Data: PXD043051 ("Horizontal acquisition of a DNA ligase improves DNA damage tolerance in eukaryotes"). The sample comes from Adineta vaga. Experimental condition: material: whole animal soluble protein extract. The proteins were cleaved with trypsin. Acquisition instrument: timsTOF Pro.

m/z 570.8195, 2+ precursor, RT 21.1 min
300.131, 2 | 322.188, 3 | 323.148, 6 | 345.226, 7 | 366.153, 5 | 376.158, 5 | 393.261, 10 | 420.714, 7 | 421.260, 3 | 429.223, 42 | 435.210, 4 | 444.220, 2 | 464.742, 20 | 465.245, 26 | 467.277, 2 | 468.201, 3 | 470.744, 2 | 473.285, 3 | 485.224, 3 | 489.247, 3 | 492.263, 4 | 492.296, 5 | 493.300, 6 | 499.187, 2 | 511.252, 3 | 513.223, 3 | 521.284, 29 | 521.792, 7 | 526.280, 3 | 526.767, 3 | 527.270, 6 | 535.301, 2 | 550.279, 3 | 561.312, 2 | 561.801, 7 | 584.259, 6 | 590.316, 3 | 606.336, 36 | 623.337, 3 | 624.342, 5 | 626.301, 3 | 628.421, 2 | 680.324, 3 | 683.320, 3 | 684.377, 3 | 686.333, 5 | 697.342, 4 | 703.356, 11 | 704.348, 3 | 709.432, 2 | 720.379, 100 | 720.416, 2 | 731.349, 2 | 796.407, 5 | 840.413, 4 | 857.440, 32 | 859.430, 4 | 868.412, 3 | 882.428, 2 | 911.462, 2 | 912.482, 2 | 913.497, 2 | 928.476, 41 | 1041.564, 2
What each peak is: 322.188 [int LAH], 323.148 [int AHN], 345.226 [y3], 366.153 [int HNN], 393.261 [a4], 420.714 [y7-NH3++], 421.260 [b4], 429.223 [y7++], 464.742 [y8++], 489.247 [int NNFI], 492.296 [y4], 513.223 [int HNNF], 521.284 [y9++], 535.301 [b5], 606.336 [y5], 703.356 [y6-NH3], 720.379 [y6], 796.407 [b7], 840.413 [y7-NH3], 857.440 [y7], 911.462 [y8-NH3], 928.476 [y8], 1041.564 [y9]
Proposed peptide: VLAHNNFIGR [high]
Molecular formula: C51H81N17O13
Matched intensity: 70%
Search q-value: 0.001
Neutral mass: 1139.624 Da